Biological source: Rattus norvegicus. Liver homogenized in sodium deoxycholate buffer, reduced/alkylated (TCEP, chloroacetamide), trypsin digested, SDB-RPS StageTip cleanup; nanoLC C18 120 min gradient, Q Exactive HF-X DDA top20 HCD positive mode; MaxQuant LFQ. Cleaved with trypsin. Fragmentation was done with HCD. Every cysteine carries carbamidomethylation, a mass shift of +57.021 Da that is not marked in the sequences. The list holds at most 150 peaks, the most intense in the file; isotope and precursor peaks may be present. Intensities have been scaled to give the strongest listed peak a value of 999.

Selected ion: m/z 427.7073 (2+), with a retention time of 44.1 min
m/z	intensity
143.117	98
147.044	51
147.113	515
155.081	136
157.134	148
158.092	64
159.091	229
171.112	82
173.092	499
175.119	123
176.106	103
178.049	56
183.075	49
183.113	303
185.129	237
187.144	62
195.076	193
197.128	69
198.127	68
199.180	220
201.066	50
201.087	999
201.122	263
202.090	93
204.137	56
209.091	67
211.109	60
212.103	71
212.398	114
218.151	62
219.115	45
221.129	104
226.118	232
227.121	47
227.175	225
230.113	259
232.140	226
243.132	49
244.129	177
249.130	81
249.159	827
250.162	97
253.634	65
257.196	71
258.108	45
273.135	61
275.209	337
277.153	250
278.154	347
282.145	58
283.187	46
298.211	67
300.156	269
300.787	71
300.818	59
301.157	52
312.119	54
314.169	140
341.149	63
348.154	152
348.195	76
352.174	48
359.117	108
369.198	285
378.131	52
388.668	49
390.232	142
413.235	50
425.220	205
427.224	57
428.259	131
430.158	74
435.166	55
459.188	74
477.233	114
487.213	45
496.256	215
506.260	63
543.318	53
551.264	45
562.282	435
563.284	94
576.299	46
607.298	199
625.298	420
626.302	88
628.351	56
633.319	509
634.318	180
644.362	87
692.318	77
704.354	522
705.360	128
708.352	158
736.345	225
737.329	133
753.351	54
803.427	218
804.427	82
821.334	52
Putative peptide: TQEAFMK
Est. probability: 0.99
Modified residues: none
Molecular formula: C37H59N9O12S
Calculated monoisotopic mass: 853.4004 Da
Precursor error: -0.4 ppm
Matched intensity: 15%
Backbone bonds with an ion: 6 of 6
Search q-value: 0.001
Protein match: Fructose-bisphosphate aldolase B (Aldob, P00884)
Protein positions: 324-330
Species: Rattus norvegicus
Peptide ends: one end was not made by the enzyme
Stretches of unproven order: none
Labelled peaks:
147.113 y1
278.154 y2
425.220 y3
496.256 y4
625.298 y5
753.351 y6
230.113 b2
212.103 b2-H2O
341.149 b3-H2O
626.302 y5 isotope